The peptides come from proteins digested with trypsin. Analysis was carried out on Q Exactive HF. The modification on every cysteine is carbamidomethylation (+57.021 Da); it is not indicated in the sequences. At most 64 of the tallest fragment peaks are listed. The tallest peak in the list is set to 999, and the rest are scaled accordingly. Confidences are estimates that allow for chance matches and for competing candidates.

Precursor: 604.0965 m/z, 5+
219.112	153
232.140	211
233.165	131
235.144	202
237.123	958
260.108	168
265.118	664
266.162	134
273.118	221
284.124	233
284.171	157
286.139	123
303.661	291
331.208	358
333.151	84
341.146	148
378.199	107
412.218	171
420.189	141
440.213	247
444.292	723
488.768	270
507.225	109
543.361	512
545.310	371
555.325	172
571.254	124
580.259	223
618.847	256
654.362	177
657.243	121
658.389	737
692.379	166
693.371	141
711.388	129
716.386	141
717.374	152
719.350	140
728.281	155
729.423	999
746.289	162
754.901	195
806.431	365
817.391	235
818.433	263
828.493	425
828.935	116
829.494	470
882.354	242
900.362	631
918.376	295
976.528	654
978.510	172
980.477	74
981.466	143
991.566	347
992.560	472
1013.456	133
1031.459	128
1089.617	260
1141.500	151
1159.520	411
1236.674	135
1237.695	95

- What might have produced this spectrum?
  - ENMHYAATLAGMAFSNAFLGINHSLAHK (secure, 99%)

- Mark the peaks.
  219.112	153 [unassigned]
232.140	211 [unassigned]
233.165	131 [unassigned]
235.144	202 [unassigned]
237.123	958 [unassigned]
260.108	168 [internal AGM]
265.118	664 [unassigned]
266.162	134 [y2-H2O]
273.118	221 [internal SNA]
284.124	233 [unassigned]
284.171	157 [y2]
286.139	123 [unassigned]
303.661	291 [unassigned]
331.208	358 [unassigned]
333.151	84 [unassigned]
341.146	148 [unassigned]
378.199	107 [unassigned]
412.218	171 [unassigned]
420.189	141 [internal AFSN]
440.213	247 [unassigned]
444.292	723 [unassigned]
488.768	270 [y9 2+]
507.225	109 [b9-H2O 2+]
543.361	512 [unassigned]
545.310	371 [y10 2+]
555.325	172 [y5]
571.254	124 [b11-H2O 2+]
580.259	223 [b11 2+]
618.847	256 [y11 2+]
654.362	177 [y12 2+]
657.243	121 [b5-H2O]
658.389	737 [unassigned]
692.379	166 [y6]
693.371	141 [unassigned]
711.388	129 [y13 2+]
716.386	141 [unassigned]
717.374	152 [unassigned]
719.350	140 [unassigned]
728.281	155 [b6-H2O]
729.423	999 [unassigned]
746.289	162 [b6]
754.901	195 [y14 2+]
806.431	365 [y7]
817.391	235 [unassigned]
818.433	263 [unassigned]
828.493	425 [unassigned]
828.935	116 [unassigned]
829.494	470 [unassigned]
882.354	242 [unassigned]
900.362	631 [b8-H2O]
918.376	295 [b8]
976.528	654 [y9]
978.510	172 [unassigned]
980.477	74 [unassigned]
981.466	143 [unassigned]
991.566	347 [unassigned]
992.560	472 [unassigned]
1013.456	133 [b9-H2O]
1031.459	128 [b9]
1089.617	260 [y10]
1141.500	151 [b11-H2O]
1159.520	411 [b11]
1236.674	135 [y11]
1237.695	95 [unassigned]
Further peaks fit a co-eluting peptide: TYLPADGVYVADVIVGR/3 at m/z 603.32, with 232.140 is y2, 265.118 is b2, 331.208 is y3, 378.199 is b3, 444.292 is y4, 543.361 is y5, 658.389 is y6, 729.423 is y7, 828.493 is y8, 980.477 is b9